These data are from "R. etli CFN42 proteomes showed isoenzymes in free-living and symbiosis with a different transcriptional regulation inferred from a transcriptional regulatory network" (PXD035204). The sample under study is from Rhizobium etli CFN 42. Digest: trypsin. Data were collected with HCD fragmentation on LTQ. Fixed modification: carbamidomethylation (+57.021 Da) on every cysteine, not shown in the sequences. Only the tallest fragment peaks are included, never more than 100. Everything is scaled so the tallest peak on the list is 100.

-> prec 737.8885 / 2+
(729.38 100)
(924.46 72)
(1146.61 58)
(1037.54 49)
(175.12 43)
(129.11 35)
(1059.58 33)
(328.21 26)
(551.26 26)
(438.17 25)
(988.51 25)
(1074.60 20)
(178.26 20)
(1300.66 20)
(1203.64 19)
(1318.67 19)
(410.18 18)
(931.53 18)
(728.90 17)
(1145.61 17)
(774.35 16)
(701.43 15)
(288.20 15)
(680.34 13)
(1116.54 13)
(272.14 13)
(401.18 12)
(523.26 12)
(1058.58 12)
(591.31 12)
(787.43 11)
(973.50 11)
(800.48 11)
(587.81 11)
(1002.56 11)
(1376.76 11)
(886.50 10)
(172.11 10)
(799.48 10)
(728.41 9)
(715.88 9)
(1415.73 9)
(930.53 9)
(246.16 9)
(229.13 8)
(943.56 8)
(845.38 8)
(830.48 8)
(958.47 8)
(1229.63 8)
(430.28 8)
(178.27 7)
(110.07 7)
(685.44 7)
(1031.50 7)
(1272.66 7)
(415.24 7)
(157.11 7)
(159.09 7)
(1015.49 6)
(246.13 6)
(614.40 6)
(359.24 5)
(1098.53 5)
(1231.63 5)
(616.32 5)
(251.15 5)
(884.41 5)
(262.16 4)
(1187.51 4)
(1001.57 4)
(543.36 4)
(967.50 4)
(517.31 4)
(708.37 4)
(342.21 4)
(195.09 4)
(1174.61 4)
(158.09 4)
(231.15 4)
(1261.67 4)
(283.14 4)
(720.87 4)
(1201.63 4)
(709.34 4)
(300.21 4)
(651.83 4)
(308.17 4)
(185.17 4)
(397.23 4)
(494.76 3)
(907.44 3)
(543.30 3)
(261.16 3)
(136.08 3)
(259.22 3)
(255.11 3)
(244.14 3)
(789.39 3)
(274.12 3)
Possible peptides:
1. RDEMIEALGTIAR, probability 0.99
Error: +1.0 ppm; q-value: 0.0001; Order taken from the database: none
Peak assignments: {"y1": 175.12, "y2": 246.16, "y3": 359.24, "y5": 517.31, "y7": 701.43, "y8": 830.48, "y9": 943.56, "y10": 1074.60, "y11": 1203.64, "y12": 1318.67, "b2": 272.14, "b3": 401.18, "b6": 774.35, "b7": 845.38, "b8": 958.47, "b9": 1015.49, "b10": 1116.54, "b11": 1229.63, "b12": 1300.66, "y1-H2O": 157.11, "y1-NH3": 158.09, "y2-NH3": 229.13, "y3-NH3": 342.21, "b2-NH3": 255.11, "b10-H2O": 1098.53, "a2": 244.14, "a11": 1201.63, "a12": 1272.66, "parent-NH3++": 729.38}
Probably co-isolated: DGAGHLWFSSEIR (2+, m/z 737.86): y2 288.20, b5 438.17, b6 551.26, y5 591.31, b8 884.41, y7 924.46, y8 1037.54, y9 1174.61, b11 1187.51, y10 1231.63